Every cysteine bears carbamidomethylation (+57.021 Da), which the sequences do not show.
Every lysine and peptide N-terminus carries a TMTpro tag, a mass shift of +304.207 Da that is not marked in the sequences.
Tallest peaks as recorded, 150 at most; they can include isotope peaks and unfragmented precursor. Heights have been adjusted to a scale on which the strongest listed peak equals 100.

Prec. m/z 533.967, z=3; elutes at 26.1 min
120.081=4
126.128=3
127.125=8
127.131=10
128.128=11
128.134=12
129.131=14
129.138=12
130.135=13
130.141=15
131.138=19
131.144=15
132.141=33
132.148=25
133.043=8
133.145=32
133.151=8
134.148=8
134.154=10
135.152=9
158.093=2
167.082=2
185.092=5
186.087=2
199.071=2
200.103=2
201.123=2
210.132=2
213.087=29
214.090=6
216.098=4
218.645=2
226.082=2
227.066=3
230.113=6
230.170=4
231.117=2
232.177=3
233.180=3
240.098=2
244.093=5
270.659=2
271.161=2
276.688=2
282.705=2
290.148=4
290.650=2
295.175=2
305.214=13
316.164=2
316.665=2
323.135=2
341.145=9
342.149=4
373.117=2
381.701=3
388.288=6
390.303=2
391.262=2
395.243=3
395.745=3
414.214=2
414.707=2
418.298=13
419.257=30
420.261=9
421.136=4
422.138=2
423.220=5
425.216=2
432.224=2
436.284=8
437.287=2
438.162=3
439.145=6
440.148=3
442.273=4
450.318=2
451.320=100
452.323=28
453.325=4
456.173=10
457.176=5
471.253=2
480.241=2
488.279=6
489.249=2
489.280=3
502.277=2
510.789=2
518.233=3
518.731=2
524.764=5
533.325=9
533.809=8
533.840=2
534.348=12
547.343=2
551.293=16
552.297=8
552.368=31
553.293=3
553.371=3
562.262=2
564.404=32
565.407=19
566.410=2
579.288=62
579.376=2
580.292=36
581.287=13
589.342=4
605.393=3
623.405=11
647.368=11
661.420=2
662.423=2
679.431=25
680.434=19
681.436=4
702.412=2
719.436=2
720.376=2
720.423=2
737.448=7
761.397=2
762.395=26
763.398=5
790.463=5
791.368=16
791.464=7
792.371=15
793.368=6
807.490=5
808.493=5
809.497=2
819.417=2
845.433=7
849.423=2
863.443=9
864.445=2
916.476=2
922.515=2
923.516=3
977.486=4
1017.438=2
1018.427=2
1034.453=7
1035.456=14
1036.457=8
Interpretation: LDNDTNATK - 99%
Modified residues: only the fixed ones | Chemical formula: C55[13C]14H116N14[15N]4O24 | Calculated monoisotopic mass: 1598.8761 Da | Intensity explained: 44% | Bonds covered: 7 of 8 | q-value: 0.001 | Protein match: Formin-binding protein 1-like (Fnbp1l, Q8K012) | Protein positions: 157-165 | Taxon: Mus musculus | Measured neutral mass: 1598.879 Da | Residues whose order the peaks leave open: D2-N3
Assigned peaks: 126.128 [tag reporter], 127.125 [tag reporter], 127.131 [tag reporter], 128.128 [tag reporter], 128.134 [tag reporter], 129.131 [tag reporter], 129.138 [tag reporter], 130.135 [tag reporter], 130.141 [tag reporter], 131.138 [tag reporter], 131.144 [tag reporter], 132.141 [tag reporter], 132.148 [tag reporter], 133.145 [tag reporter], 133.151 [tag reporter], 134.148 [tag reporter], 134.154 [tag reporter], 135.152 [tag reporter], 276.688 [y2²⁺], 305.214 [whole tag], 390.303 [a1], 418.298 [b1], 451.320 [y1], 452.323 [y1 isotope], 453.325 [y1 2nd isotope], 552.368 [y2], 553.371 [y2 isotope], 605.393 [y3-H2O], 623.405 [y3], 647.368 [b3], 719.436 [y4-H2O], 720.423 [y4-NH3], 737.448 [y4], 762.395 [b4], 763.398 [b4 isotope], 845.433 [b5-H2O], 863.443 [b5], 864.445 [b5 isotope], 977.486 [b6]

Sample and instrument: Species of origin: Mus musculus. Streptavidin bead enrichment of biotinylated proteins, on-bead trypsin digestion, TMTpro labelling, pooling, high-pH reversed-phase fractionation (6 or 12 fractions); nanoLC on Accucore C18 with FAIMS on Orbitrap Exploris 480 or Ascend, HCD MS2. Experimental condition: extract: streptavidin-enriched biotinylated proteins; fraction: fraction 4. The enzyme used for digestion was trypsin. Fragmentation by HCD.